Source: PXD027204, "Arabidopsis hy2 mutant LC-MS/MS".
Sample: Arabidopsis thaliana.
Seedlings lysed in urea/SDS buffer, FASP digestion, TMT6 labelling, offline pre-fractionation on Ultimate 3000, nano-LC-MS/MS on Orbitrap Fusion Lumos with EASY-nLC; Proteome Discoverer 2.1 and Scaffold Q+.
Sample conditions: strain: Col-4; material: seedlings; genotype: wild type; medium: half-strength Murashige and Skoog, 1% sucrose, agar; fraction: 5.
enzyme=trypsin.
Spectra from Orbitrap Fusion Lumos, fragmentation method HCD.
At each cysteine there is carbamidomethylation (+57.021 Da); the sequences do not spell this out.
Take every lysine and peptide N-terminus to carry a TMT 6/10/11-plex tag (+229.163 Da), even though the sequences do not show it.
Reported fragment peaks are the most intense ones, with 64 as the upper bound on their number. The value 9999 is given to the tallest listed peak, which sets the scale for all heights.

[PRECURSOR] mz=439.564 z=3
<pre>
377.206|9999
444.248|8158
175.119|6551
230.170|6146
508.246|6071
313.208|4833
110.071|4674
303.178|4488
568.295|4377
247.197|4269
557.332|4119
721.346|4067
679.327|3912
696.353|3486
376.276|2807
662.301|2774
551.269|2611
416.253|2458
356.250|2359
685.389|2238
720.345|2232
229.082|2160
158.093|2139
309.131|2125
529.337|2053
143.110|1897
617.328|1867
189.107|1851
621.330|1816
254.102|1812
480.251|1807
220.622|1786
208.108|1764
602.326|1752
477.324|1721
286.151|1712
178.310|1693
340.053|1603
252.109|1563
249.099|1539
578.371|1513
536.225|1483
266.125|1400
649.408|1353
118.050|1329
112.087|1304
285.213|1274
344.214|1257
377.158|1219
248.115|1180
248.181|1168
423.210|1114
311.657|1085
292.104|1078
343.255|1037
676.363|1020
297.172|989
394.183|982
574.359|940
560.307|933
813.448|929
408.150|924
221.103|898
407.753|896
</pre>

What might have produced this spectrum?
- M[Oxidation]MIQQHQR: confident

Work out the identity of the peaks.
110.07 -> imm(H) | 112.09 -> imm(R-NH3) | 158.09 -> y1-NH3 | 175.12 -> y1 | 220.62 -> y3++ | 230.17 -> cleaved tag | 286.15 -> y2-NH3 | 303.18 -> y2 | 377.21 -> b1 | 394.18 -> internal QQH | 423.21 -> y3-NH3 | 444.25 -> b2-CH4SO | 480.25 -> a2 | 508.25 -> b2 | 551.27 -> y4-NH3 | 557.33 -> b3-CH4SO | 568.30 -> y4 | 621.33 -> b3 | 679.33 -> y5-NH3 | 685.39 -> b4-CH4SO | 696.35 -> y5 | 813.45 -> b5-CH4SO

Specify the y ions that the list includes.
y1, y2, y3, y4 and y5.

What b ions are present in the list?
b1, b2 and b3.

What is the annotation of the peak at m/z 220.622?
You are looking at y3++ at m/z 220.622, which corresponds to the last 3 residues (HQR), charge 2+.

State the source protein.
Glutamate synthase 1 [NADH], chloroplastic (GLT1, Q9LV03), residues 1593 to 1600 (other genes whose proteins hold it: 3).